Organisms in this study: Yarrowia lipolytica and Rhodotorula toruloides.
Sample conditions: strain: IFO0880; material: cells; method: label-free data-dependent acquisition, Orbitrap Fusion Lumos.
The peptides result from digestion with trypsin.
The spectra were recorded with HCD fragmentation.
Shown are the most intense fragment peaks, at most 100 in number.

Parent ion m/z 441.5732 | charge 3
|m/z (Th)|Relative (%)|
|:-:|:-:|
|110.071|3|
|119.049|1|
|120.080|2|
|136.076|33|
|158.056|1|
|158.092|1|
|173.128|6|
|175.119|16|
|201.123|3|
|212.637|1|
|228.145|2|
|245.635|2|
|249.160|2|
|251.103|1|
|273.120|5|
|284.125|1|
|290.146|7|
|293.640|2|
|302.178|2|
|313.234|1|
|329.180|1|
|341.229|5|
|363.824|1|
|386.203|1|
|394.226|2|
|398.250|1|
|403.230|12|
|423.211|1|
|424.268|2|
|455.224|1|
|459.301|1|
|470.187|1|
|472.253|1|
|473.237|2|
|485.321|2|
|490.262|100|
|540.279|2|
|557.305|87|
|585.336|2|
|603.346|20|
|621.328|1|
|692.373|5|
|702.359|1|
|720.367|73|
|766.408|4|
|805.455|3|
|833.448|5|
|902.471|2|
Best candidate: RALTDYISLDR
Confidence in the match: 0.99
PTMs: none
Molecular formula: C57H95N17O19
Precursor error: -0.9 ppm
Share of listed intensity explained: 94%
Bonds covered: 8 of 10
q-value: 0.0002
Observed mass: 1321.698 Da
Stretches of unproven order: R1-A2, T4-D5
Peak assignments: 175.119 is y1, 290.146 is y2, 403.230 is y3, 490.262 is y4, 245.635 is y4 2+, 603.346 is y5, 302.178 is y5 2+, 766.408 is y6, 228.145 is b2, 341.229 is b3, 557.305 is b5, 720.367 is b6, 833.448 is b7, 158.092 is y1-NH3, 273.120 is y2-NH3, 386.203 is y3-NH3, 472.253 is y4-H2O, 473.237 is y4-NH3, 585.336 is y5-H2O, 424.268 is b4-H2O, 212.637 is b4-H2O 2+, 540.279 is b5-NH3, 702.359 is b6-H2O, 902.471 is b8-H2O, 313.234 is a3, 692.373 is a6, 805.455 is a7, 173.128 is internal IS-CO, 201.123 is internal IS, 136.076 is imm Y